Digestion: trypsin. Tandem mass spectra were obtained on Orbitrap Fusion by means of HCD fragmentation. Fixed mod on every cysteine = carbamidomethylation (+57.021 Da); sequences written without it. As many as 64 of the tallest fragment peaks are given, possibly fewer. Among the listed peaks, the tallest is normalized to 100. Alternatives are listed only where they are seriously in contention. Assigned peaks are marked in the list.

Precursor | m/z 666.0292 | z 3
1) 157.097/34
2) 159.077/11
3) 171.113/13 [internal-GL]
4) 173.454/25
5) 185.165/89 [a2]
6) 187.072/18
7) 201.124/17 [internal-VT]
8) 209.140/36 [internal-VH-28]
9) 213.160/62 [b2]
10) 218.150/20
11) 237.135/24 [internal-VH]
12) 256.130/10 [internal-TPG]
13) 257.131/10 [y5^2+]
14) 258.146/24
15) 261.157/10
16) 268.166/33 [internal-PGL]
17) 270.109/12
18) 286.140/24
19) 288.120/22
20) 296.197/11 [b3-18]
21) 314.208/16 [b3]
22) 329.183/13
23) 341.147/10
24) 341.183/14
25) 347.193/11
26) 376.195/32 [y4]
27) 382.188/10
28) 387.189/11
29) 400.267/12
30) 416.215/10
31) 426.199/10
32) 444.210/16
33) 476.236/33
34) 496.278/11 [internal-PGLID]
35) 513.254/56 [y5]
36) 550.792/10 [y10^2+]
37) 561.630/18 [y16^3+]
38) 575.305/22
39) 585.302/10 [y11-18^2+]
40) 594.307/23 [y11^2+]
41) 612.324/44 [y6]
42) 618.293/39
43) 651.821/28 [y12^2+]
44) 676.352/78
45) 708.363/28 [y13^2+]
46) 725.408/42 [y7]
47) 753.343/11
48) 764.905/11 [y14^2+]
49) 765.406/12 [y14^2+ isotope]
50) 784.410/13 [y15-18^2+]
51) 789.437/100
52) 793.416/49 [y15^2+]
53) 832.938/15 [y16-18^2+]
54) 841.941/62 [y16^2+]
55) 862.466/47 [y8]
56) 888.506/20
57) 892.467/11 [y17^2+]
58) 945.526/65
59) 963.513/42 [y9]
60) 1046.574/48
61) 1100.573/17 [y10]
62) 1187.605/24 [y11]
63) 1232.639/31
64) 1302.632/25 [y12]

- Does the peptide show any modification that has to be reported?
  No.

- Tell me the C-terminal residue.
  Arginine [R].

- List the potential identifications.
  LVTPGLIDSHTHLVHGGSR
ID confidence: almost certain, 99%
Probable second peptide in the scan: VGETGVITVEEAK [z=2] - b2 157.097, y2 218.150, b3 286.140, y3 347.193, b4 387.189, b5 444.210, y4 476.236, y5 575.305, y6 676.352, y7 789.437, y8 888.506, y9 945.526, y10 1046.574, y12 1232.639